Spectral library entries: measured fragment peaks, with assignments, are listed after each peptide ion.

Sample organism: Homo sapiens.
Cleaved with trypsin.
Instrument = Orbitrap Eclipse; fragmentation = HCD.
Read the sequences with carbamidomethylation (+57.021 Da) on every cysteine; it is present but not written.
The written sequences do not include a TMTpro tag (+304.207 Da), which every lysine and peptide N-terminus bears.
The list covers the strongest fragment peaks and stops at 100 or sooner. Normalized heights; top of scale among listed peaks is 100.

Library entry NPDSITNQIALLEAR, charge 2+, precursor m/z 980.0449
110.071 : 14, 112.569 : 7, 112.649 : 11, 118.760 : 9,
118.820 : 8, 118.836 : 7, 118.849 : 7, 120.081 : 38,
125.447 : 8, 125.516 : 7, 125.543 : 8, 136.075 : 8,
157.097 : 14, 158.092 : 14 [y1-NH3], 159.091 : 56, 167.081 : 10,
170.060 : 13, 175.119 : 38 [y1], 181.097 : 14, 181.608 : 100,
181.615 : 31, 183.149 : 15, 185.092 : 23, 199.108 : 16,
213.087 : 16, 216.098 : 10, 224.103 : 9, 225.171 : 19,
227.175 : 8, 228.134 : 10, 229.129 : 14 [y2-NH3], 230.170 : 23,
233.180 : 16, 240.134 : 10, 242.113 : 9, 243.108 : 12,
246.156 : 68 [y2], 250.118 : 17, 251.150 : 9, 256.129 : 11,
258.144 : 9, 268.129 : 14, 282.108 : 18, 298.118 : 14,
299.135 : 9, 300.119 : 16, 305.214 : 35 [cleaved tag], 340.161 : 9,
344.156 : 24, 367.197 : 8, 373.208 : 17, 374.236 : 9,
375.198 : 12 [y3], 385.208 : 9, 391.262 : 25 [a1], 395.191 : 9,
410.204 : 7, 413.202 : 9, 419.257 : 73 [b1], 440.282 : 11,
451.320 : 20, 457.241 : 11, 460.240 : 10, 468.278 : 12,
488.282 : 8 [y4], 566.347 : 7, 582.321 : 26, 601.368 : 12 [y5],
631.339 : 17 [b3], 667.409 : 8, 672.404 : 11 [y6], 695.404 : 19,
702.356 : 8, 718.378 : 25, 728.366 : 10, 746.379 : 35,
756.354 : 9, 757.356 : 10, 786.492 : 10, 832.454 : 11,
933.505 : 8, 1003.513 : 8, 1011.564 : 9, 1013.503 : 20,
1028.591 : 8, 1031.512 : 10, 1129.641 : 11, 1133.561 : 9,
1150.584 : 21, 1243.734 : 7, 1286.731 : 8, 1320.686 : 10,
1328.751 : 13 [y12], 1329.756 : 44, 1330.757 : 58, 1428.766 : 7,
1541.831 : 14, 1542.837 : 32, 1800.947 : 20, 1805.966 : 10
Confidence: 0.99

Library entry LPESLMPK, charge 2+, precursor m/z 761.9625
110.071 : 3, 112.519 : 2, 112.529 : 2, 112.559 : 2,
112.582 : 2, 112.651 : 2, 118.682 : 2, 118.693 : 2,
118.716 : 2, 118.771 : 2, 118.826 : 3, 120.081 : 3,
125.406 : 2, 136.076 : 6, 140.542 : 2, 140.557 : 2,
142.086 : 2, 149.203 : 2, 149.244 : 2, 149.248 : 3,
158.660 : 2, 158.871 : 2, 169.123 : 2, 169.205 : 2,
181.609 : 27, 181.615 : 5, 193.248 : 2, 205.118 : 3,
207.297 : 2, 222.937 : 2, 222.953 : 2, 227.102 : 3 [internal-PE],
230.170 : 15, 232.177 : 2, 233.180 : 7, 260.124 : 7,
292.150 : 4, 296.124 : 5 [internal-PES-H2O], 304.230 : 5, 305.214 : 38 [cleaved tag],
307.234 : 2, 314.134 : 11 [internal-PES], 316.199 : 2, 319.209 : 4,
370.210 : 2, 376.229 : 2, 381.214 : 2, 388.237 : 3 [y4-NH3 2+],
388.287 : 7, 390.248 : 2, 390.303 : 49 [a1], 392.247 : 7,
393.255 : 4, 398.168 : 2, 399.223 : 5, 409.208 : 5,
418.276 : 3, 418.298 : 97 [b1], 427.218 : 7 [internal-PESL], 451.319 : 20 [y1],
482.260 : 10, 505.328 : 4, 515.348 : 2 [b2], 521.288 : 3,
523.295 : 2, 547.372 : 3, 548.338 : 2, 548.372 : 100 [y2],
558.258 : 4 [internal-PESLM], 634.372 : 3, 644.392 : 7 [b3], 645.424 : 3,
668.392 : 12, 679.411 : 19 [y3], 713.413 : 4 [b4-H2O], 731.424 : 15 [b4],
765.444 : 2, 792.494 : 2 [y4], 803.460 : 3, 816.513 : 7 [a5],
826.496 : 6 [b5-H2O], 831.456 : 11, 844.507 : 20 [b5], 879.526 : 6 [y5],
883.491 : 2, 945.486 : 3, 947.553 : 2 [a6], 975.547 : 15 [b6],
1012.530 : 2, 1105.620 : 22 [y7], 1215.512 : 2, 1218.701 : 2,
1293.752 : 2, 1361.770 : 4, 1362.570 : 4, 1362.778 : 6,
1364.592 : 3, 1365.781 : 2, 1367.581 : 4, 1367.794 : 4
Confidence: 0.99

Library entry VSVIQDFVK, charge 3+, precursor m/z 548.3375
112.168 : 3, 115.086 : 5, 118.237 : 2, 118.314 : 2,
118.324 : 2, 118.345 : 3, 119.049 : 5, 120.080 : 23 [F immonium],
124.903 : 2, 124.927 : 2, 124.979 : 2, 136.071 : 3,
136.075 : 57, 137.094 : 3, 140.032 : 3, 140.116 : 3,
148.636 : 2, 148.650 : 2, 148.738 : 2, 158.002 : 2,
158.084 : 2, 159.091 : 2, 168.446 : 2, 168.551 : 2,
179.848 : 2, 181.610 : 18, 192.476 : 2, 192.546 : 2,
198.123 : 8, 219.148 : 2, 226.081 : 3, 226.117 : 15,
227.065 : 4, 230.169 : 16, 232.176 : 5, 233.179 : 8,
235.107 : 4, 244.091 : 10, 263.138 : 2, 278.112 : 5,
305.213 : 28 [cleaved tag], 313.149 : 6, 319.170 : 2, 319.208 : 3,
323.223 : 2, 340.148 : 2, 357.175 : 4 [internal-IQD], 366.176 : 2,
388.286 : 30, 404.281 : 7 [b1], 405.313 : 3, 417.295 : 3,
420.239 : 8, 434.255 : 5, 448.561 : 2, 450.316 : 3,
451.318 : 100 [y1], 461.302 : 6, 461.769 : 2 [y5-H2O 2+], 473.302 : 5 [b2-H2O],
490.798 : 4, 491.313 : 15 [b2], 520.303 : 4, 520.341 : 4,
530.359 : 9, 539.817 : 3, 550.386 : 25 [y2], 562.387 : 6 [a3],
564.401 : 13, 567.308 : 5, 568.311 : 6, 572.370 : 11 [b3-H2O],
590.381 : 44 [b3], 598.387 : 2, 636.328 : 8, 654.339 : 16,
677.675 : 2, 697.453 : 7 [y3], 703.464 : 17 [b4], 711.469 : 6,
712.472 : 11, 782.507 : 4, 783.509 : 7, 789.407 : 4,
790.410 : 5, 799.390 : 2, 812.480 : 5 [y4], 817.400 : 4,
818.405 : 9, 819.450 : 2, 869.537 : 8, 870.540 : 20,
887.424 : 2, 904.453 : 4, 931.443 : 5, 932.447 : 18,
946.547 : 15 [b6], 978.491 : 2, 998.594 : 3, 1400.968 : 2
Confidence: 0.99

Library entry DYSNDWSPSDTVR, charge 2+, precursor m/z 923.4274
112.461 : 16, 112.464 : 16, 112.467 : 9, 112.473 : 9,
112.484 : 11, 112.503 : 10, 112.507 : 9, 112.540 : 10,
112.547 : 10, 118.620 : 13, 118.623 : 20, 118.637 : 9,
118.645 : 10, 118.661 : 14, 118.665 : 11, 118.669 : 11,
118.713 : 11, 118.732 : 10, 125.302 : 19, 125.306 : 10,
125.347 : 10, 125.351 : 15, 125.367 : 10, 125.372 : 9,
140.475 : 10, 140.479 : 14, 140.488 : 11, 140.492 : 9,
140.512 : 10, 140.529 : 15, 140.533 : 18, 140.553 : 9,
140.589 : 9, 149.119 : 16, 149.159 : 11, 149.177 : 13,
149.198 : 8, 149.239 : 9, 149.265 : 11, 158.586 : 14,
158.596 : 10, 158.601 : 11, 158.645 : 9, 158.650 : 17,
168.899 : 11, 168.978 : 13, 168.995 : 9, 169.049 : 13,
169.072 : 10, 175.118 : 40 [y1], 180.432 : 11, 180.510 : 13,
181.608 : 100, 181.615 : 58, 182.753 : 9, 193.085 : 9,
193.120 : 9, 193.172 : 13, 193.201 : 9, 207.221 : 12,
214.118 : 9, 240.068 : 10, 270.180 : 28, 274.185 : 9 [y2],
281.931 : 10, 283.500 : 8, 335.463 : 10, 363.179 : 18,
375.233 : 81 [y3], 376.674 : 10, 406.883 : 9, 420.240 : 33 [b1],
491.081 : 9, 657.317 : 13 [y6-NH3], 674.343 : 11 [y6], 761.375 : 15 [y7],
857.345 : 12, 880.924 : 12, 899.402 : 22 [b5], 944.373 : 20,
947.454 : 92 [y8], 966.712 : 11, 1041.375 : 10, 1058.422 : 14,
1062.482 : 11 [y9], 1068.499 : 12, 1078.781 : 10, 1085.482 : 10 [b6],
1159.464 : 30, 1246.691 : 11, 1319.486 : 17, 1406.526 : 11,
1426.622 : 30 [y12], 1445.532 : 12, 1463.547 : 64, 1671.730 : 11 [b12],
1684.715 : 13, 1688.728 : 11, 1689.720 : 18, 1690.735 : 29
Confidence: 0.99